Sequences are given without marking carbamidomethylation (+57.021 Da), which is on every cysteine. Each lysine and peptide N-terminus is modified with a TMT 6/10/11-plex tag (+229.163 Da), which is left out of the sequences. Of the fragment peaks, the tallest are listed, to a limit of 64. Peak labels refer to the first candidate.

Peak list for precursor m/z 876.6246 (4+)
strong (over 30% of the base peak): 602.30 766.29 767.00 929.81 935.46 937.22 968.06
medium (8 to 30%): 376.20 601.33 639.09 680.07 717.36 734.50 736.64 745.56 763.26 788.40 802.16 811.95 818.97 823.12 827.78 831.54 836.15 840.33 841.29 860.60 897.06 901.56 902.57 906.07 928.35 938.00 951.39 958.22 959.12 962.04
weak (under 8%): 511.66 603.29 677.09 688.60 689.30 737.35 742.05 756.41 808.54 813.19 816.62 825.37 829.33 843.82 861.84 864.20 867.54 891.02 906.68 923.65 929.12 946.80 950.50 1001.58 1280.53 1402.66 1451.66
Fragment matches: 376.20: y1, 602.30: y3, 717.36: y4, 788.40: y5, 951.39: y6, 756.41: b5, 1280.53: b9, 1402.66: b22-98^2, 935.46: b22-98^3, 818.97: y18^3 or b19-98^3, 929.81: y13^2 or b21^3, 968.06: b22^3 or b23-98^3, 603.29: y3 isotope
Assignment: ADVQLFM(ox)DDDSYS(ph)HHS(ph)GLEYADPEK [moderate, 70%] / ADVQLFM(ox)DDDS(ph)YSHHS(ph)GLEYADPEK [very low, 10%] / ADVQLFM(ox)DDDS(ph)YS(ph)HHSGLEYADPEK [very low, 10%]
Organism: Homo sapiens
Neutral mass: 3502.469 Da

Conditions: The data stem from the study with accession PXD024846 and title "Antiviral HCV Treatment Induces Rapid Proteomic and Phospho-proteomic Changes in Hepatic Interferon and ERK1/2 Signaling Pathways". Sample source (organism): Homo sapiens. Instrument used: Orbitrap Fusion. Fragment m/z values are accurate only to about 0.5.